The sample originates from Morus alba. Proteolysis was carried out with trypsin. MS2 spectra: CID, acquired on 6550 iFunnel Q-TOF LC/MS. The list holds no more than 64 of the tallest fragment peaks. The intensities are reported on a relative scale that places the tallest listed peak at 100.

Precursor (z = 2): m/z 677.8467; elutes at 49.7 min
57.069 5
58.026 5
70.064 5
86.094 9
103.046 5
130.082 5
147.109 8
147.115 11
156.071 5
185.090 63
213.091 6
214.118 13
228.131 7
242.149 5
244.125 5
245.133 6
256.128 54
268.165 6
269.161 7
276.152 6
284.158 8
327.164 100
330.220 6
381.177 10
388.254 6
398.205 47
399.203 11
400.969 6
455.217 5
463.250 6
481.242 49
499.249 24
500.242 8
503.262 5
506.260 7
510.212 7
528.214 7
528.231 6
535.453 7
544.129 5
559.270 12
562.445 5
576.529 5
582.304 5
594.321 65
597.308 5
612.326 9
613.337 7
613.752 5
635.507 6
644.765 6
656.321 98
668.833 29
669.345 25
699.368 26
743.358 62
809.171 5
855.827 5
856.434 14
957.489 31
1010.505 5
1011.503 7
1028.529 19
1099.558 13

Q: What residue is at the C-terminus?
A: Lysine, symbol K.

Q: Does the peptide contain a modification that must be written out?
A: Yes, it carries acetylation on the N-terminus.

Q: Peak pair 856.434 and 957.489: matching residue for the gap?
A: For a gap of 101.055, the match is threonine (T), with residue mass 101.048.

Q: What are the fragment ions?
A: 147.115 [y1], 276.152 [y2], 559.270 [y5], 656.321 [y6], 743.358 [y7], 856.434 [y8], 957.489 [y9], 1028.529 [y10], 1099.558 [y11], 185.090 [b2], 256.128 [b3], 327.164 [b4], 398.205 [b5], 499.249 [b6], 612.326 [b7], 699.368 [b8], 1010.505 [y10-H2O], 1011.503 [y10-NH3], 506.260 [y10-NH3^2], 481.242 [b6-H2O], 594.321 [b7-H2O], 228.131 [a3], 668.833 [prec-H2O^2], 669.345 [prec-NH3^2], 214.118 [int. AAA], 381.177 [int. PPDA], 70.064 [P immonium], 86.094 [L/I immonium]

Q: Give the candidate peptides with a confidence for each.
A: {"(+42.01)-AAAAATLSPPDAEK": "99%"}

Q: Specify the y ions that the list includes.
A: y1, y2, y5, y6, y7, y8, y9, y10 and y11.